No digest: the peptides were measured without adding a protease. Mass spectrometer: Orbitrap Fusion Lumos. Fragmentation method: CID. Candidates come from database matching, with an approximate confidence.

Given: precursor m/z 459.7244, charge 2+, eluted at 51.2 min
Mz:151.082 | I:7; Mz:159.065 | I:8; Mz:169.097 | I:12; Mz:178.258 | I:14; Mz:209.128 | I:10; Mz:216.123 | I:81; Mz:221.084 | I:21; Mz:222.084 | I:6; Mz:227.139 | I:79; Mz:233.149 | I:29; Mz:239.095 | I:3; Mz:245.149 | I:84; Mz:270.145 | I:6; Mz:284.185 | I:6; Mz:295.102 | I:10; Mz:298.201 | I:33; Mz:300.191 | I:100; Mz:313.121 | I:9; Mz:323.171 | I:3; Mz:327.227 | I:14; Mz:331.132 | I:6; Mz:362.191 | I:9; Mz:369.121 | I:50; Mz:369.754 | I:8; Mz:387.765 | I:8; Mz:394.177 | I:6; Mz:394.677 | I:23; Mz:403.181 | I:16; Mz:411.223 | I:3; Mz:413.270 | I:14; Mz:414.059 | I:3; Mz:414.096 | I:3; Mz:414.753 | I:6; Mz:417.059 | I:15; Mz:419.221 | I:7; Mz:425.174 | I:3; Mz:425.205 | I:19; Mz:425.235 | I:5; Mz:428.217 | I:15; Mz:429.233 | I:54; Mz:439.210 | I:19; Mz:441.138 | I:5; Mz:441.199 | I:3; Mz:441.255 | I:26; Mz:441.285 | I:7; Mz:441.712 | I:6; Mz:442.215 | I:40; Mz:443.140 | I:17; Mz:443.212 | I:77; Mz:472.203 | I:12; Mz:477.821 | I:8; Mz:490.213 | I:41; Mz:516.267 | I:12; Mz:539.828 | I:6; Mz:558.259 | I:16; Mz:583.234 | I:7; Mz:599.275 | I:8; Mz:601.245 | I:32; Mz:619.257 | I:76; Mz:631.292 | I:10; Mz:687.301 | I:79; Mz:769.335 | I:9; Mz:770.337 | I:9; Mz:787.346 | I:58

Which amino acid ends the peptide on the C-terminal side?
L/I = leucine or isoleucine.

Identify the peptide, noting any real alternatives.
  SSIDSEPAL: high, 99%

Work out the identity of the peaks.
b3-H2O (270.145), y3 (300.191), b4 (403.181), y4-H2O (411.223), y4 (429.233), b5-H2O (472.203), b5 (490.213), y5 (516.267), b6-H2O (601.245), b6 (619.257), y6 (631.292), b8-H2O (769.335), b8-H2O iso1 (770.337), b8 (787.346)